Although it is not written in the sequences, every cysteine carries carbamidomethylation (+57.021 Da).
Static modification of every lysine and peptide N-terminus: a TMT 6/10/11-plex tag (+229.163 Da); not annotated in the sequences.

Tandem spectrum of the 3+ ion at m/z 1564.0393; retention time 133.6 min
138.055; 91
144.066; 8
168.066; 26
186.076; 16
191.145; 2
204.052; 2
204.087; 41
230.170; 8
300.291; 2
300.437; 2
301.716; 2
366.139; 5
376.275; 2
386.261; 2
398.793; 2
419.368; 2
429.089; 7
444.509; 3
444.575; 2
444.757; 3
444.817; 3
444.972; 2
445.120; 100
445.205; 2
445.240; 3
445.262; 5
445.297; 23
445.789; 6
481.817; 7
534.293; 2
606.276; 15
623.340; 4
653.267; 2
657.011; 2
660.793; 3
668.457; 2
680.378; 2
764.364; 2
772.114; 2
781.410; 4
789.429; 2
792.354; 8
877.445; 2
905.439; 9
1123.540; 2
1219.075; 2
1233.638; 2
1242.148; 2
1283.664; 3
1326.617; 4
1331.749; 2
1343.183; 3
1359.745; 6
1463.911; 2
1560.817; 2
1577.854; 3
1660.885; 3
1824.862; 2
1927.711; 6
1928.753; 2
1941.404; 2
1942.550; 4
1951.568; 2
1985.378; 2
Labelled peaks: -
Call: none found
Measured neutral mass: 4689.096 Da

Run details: Sample: Homo sapiens. The peptides result from digestion with trypsin. The mass spectrometer used was LTQ Orbitrap Velos, with HCD as the fragmentation method.